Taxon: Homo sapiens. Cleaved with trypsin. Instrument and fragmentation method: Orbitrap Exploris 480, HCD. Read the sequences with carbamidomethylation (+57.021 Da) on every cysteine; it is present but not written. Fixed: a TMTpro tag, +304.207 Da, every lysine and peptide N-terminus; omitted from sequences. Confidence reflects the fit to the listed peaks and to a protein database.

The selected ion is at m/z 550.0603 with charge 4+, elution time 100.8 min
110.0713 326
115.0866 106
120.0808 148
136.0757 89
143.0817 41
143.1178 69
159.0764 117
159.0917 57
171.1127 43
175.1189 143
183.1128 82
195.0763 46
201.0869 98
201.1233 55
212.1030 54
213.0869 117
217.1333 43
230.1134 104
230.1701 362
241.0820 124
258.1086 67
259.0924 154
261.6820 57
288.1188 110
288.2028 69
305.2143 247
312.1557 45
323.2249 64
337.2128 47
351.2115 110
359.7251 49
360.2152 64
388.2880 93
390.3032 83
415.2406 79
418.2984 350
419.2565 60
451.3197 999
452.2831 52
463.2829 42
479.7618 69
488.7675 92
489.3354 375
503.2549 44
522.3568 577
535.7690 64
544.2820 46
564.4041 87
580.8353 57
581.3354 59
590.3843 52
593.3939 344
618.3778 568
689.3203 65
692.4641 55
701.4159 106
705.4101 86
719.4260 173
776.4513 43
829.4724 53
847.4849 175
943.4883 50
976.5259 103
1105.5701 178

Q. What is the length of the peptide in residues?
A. 15 residues in total.

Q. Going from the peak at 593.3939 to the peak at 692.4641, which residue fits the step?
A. The residue mass of valine (V) is 99.0684, which matches the gap of 99.0702.

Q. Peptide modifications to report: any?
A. No, nothing to report.

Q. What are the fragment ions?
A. y1 +K at 451.3197 | y2 +A at 522.3568 | y2 2+ at 261.6820 | y3 +A at 593.3939 | y4 +V at 692.4641 | b1 +L at 418.2984 | b2 +A at 489.3354 | b3 +E at 618.3778 | b4 +T at 719.4260 | b5 +Q at 847.4849 | b6 +E at 976.5259 | b7 +E at 1105.5701 | b4-H2O at 701.4159 | b5-H2O at 829.4724 | a1 at 390.3032 | a3 at 590.3843 | int AA-CO at 115.0866 | int AA at 143.0817 | int VA-CO at 143.1178 | int SA at 159.0764 | int VA at 171.1127 | int IS-H2O at 183.1128 | int AE at 201.0869 | int IS at 201.1233 | int TQ-H2O at 212.1030 | int TQ at 230.1134 | int EE-H2O at 241.0820 | int QE at 258.1086 | int EE at 259.0924 | int SAE at 288.1188 | cleaved tag at 305.2143

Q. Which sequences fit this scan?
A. LAETQEEISAEVAAK
Conf.: 0.99

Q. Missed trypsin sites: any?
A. Missed cleavages: none.

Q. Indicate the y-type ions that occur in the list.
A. y1, y2, y3 and y4.

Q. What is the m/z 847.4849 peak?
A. The peak at m/z 847.4849 is assigned to b5, which represents the first 5 residues (LAETQ), charge 1+.